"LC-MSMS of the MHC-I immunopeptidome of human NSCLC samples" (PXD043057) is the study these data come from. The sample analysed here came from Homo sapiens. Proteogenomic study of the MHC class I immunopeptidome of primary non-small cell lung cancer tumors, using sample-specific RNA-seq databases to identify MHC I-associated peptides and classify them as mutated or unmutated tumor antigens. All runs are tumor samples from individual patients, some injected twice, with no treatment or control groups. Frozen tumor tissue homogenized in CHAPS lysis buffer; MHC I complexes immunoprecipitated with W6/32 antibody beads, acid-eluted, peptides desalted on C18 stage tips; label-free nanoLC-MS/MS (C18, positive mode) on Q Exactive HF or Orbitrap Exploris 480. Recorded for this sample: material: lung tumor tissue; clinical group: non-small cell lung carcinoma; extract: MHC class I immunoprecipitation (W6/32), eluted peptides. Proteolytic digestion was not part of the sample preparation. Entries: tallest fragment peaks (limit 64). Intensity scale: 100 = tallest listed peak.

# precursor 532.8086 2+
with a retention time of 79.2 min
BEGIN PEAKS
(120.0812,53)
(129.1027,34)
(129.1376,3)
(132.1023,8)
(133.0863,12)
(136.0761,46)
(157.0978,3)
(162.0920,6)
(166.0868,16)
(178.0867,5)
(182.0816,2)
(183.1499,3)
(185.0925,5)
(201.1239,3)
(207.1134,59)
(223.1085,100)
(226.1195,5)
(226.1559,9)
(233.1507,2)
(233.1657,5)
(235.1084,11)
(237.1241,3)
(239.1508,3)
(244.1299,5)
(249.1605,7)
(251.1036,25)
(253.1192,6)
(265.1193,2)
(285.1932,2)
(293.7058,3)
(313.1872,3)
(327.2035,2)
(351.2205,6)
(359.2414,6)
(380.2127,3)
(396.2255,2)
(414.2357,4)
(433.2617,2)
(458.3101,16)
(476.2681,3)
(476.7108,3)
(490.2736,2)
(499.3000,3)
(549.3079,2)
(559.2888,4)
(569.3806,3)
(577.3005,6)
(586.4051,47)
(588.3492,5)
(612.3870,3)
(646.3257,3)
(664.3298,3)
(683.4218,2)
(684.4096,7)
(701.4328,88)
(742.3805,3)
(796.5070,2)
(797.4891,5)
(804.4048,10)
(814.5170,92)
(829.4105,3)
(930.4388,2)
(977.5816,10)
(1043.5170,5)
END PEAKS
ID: SYLDKVRAL
Estimated confidence: 99%
Molecular formula: C48H81N13O14
Calculated monoisotopic mass: 1063.6026 Da
Error: +0.0 ppm
Backbone bonds with an ion: 7 of 8
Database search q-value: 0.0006
Neutral mass: 1063.603 Da
Peaks accounted for:
223.1085 a2
814.5170 y7
701.4328 y6
586.4051 y5
136.0761 immonium Y
251.1036 b2
458.3101 y4
977.5816 y8
132.1023 y1
684.4096 y6-NH3
359.2414 y3
351.2205 y6(2+)
244.1299 internal DK
797.4891 y7-NH3
293.7058 y5(2+)
499.3000 internal DKVR
569.3806 y5-NH3
683.4218 y6-H2O
285.1932 y5-NH3(2+)
796.5070 y7-H2O